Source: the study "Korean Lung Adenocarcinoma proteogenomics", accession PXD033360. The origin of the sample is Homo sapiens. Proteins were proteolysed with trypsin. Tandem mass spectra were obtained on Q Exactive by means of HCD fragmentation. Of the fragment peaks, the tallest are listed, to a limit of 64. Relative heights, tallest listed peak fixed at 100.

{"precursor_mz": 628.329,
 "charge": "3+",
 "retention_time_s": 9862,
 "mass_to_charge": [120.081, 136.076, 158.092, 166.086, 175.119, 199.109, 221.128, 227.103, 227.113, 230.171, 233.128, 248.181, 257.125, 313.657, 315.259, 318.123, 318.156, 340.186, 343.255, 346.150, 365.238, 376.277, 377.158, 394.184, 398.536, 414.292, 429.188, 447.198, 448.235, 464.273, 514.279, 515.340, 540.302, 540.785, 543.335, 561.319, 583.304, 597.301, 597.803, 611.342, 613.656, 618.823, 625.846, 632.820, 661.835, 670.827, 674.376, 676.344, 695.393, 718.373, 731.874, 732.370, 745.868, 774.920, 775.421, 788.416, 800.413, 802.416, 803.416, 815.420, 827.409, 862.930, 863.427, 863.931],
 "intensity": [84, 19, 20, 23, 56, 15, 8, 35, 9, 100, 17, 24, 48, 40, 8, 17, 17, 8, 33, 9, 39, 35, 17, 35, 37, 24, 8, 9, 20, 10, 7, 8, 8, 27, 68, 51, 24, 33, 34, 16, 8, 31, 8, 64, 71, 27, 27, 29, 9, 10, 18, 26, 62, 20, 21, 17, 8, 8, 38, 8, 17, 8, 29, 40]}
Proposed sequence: [TMT6plex]-LAEMETFRDILC[Carbamidomethyl]R (confidence 99%)
Modified residues: a TMT 6/10/11-plex tag on the N-terminus and carbamidomethylation on C12
Elemental formula: C78[13C]4H136N21[15N]O24S2
Matched intensity: 45%
Source protein: Ceramide transfer protein (CERT1, Q9Y5P4)
Organism: Homo sapiens
Order not shown by the fragments: T6-R8
Peak assignments:
ion	m/z
immonium F	120.081
y1-NH3	158.092
y1	175.119
intact tag	230.171
a1	315.259
y2-NH3	318.123
b1	343.255
b2	414.292
y3	448.235
a3	515.340
y8(2+)	540.785
b3	543.335
y4	561.319
b9(2+)	661.835
y10(2+)	670.827
b4	674.376
y5	676.344
b10(2+)	718.373
b11(2+)	774.920
a5	775.421
b5	803.416
y6-NH3	815.420